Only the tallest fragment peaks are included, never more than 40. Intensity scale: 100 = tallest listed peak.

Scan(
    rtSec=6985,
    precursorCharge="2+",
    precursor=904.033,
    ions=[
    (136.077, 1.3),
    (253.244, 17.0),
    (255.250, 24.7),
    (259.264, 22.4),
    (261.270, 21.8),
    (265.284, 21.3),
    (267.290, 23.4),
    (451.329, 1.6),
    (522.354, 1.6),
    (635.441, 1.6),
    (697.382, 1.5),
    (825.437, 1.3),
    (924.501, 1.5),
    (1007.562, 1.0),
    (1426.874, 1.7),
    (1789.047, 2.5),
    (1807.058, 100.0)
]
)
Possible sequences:
1. [+304.2071]-GAYTQVTFLAK[+304.2071]: 0.90
Modified residues: a TMTpro tag on the N-terminus and a TMTpro tag on K11
Molecular formula: C72[13C]14H137N15[15N]4O22
Monoisotopic mass: 1806.0537 Da
Bond coverage: 5 of 10
Residues the ladder does not order: G1-T4, T7-F8, A10-K11
Annotation: 136.077 is immonium Y, 522.354 is y2, 635.441 is y3, 697.382 is b4, 825.437 is b5, 924.501 is b6, 1807.058 is parent

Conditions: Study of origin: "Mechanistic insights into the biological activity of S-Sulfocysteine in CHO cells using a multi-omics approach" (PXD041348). The analysed material came from Cricetulus griseus. For digestion, trypsin was used. MS used: timsTOF Pro.